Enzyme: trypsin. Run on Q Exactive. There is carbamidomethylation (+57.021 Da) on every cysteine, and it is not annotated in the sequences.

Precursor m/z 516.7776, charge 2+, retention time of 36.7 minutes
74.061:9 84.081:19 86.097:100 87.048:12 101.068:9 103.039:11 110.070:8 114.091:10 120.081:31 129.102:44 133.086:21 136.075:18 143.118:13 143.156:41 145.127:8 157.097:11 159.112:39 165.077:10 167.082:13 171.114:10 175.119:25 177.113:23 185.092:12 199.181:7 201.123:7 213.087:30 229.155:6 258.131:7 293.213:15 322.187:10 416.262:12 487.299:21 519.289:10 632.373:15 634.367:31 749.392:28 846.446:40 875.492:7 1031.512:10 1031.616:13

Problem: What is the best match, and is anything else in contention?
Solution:
1) SVPDFAAAVR (very high, 99%)

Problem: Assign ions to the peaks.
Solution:
120.081: imm(F)
159.112: a2
175.119: y1
416.262: y4
487.299: y5
634.367: y6
749.392: y7
846.446: y8

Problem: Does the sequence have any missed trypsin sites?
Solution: Zero missed sites.

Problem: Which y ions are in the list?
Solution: y1, y4, y5, y6, y7 and y8.

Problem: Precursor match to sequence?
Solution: Expected m/z 516.7773; deviation +0.6 ppm.

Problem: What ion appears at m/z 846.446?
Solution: That's y8 at m/z 846.446, in other words the last 8 residues (PDFAAAVR), charge 1+.